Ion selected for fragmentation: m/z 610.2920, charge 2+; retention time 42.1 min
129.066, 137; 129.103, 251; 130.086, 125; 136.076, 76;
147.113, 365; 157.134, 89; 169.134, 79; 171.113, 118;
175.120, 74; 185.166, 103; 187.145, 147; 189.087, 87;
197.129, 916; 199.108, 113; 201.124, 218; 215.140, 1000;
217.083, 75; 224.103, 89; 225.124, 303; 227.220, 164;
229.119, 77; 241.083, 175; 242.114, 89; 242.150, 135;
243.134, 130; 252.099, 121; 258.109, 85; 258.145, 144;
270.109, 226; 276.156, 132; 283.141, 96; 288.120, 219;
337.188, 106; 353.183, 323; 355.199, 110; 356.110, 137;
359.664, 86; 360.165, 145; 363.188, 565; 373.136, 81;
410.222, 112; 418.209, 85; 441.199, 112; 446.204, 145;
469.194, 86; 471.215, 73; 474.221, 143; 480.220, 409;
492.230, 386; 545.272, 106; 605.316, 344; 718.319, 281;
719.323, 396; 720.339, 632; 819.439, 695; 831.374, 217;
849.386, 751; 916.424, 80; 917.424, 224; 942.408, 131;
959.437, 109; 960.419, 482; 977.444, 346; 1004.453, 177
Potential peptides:
#1 ELQEDLESEK 99%
PTMs: none
Molecular formula: C50H82N12O23
Precursor mass error: +6.4 ppm
Share of listed intensity explained: 56%
Organism: Danio rerio
Precursor neutral mass: 1218.569 Da
Cleavage: one end was not made by the enzyme
Order not shown by the fragments: E1-L2
Identified fragments:
129.066, 137 ?; 129.103, 251 y1-H2O; 130.086, 125 y1-NH3; 136.076, 76 ?;
147.113, 365 y1; 157.134, 89 ?; 169.134, 79 ?; 171.113, 118 ?;
175.120, 74 ?; 185.166, 103 ?; 187.145, 147 ?; 189.087, 87 internal ES-CO;
197.129, 916 ?; 199.108, 113 ?; 201.124, 218 internal DL-CO; 215.140, 1000 a2;
217.083, 75 internal ES; 224.103, 89 ?; 225.124, 303 b2-H2O; 227.220, 164 ?;
229.119, 77 internal DL; 241.083, 175 ?; 242.114, 89 ?; 242.150, 135 internal LQ;
243.134, 130 b2; 252.099, 121 ?; 258.109, 85 internal QE; 258.145, 144 y2-H2O;
270.109, 226 ?; 276.156, 132 y2; 283.141, 96 ?; 288.120, 219 ?;
337.188, 106 ?; 353.183, 323 b3-H2O; 355.199, 110 ?; 356.110, 137 ?;
359.664, 86 ?; 360.165, 145 ?; 363.188, 565 y3; 373.136, 81 internal QED;
410.222, 112 ?; 418.209, 85 ?; 441.199, 112 ?; 446.204, 145 ?;
469.194, 86 ?; 471.215, 73 ?; 474.221, 143 y4-H2O; 480.220, 409 y8-H2O++;
492.230, 386 y4; 545.272, 106 ?; 605.316, 344 y5; 718.319, 281 ?;
719.323, 396 ?; 720.339, 632 y6; 819.439, 695 ?; 831.374, 217 y7-H2O;
849.386, 751 y7; 916.424, 80 ?; 917.424, 224 ?; 942.408, 131 ?;
959.437, 109 y8-H2O; 960.419, 482 y8-NH3; 977.444, 346 y8; 1004.453, 177 ?

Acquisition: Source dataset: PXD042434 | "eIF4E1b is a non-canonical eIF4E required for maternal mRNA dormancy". Material from Danio rerio was analysed. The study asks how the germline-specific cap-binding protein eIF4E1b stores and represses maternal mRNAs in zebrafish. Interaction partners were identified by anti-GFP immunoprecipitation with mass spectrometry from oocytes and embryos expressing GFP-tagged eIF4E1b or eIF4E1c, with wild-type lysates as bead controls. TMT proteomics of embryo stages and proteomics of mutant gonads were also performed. Digestion was done with trypsin. Fragmentation technique: HCD.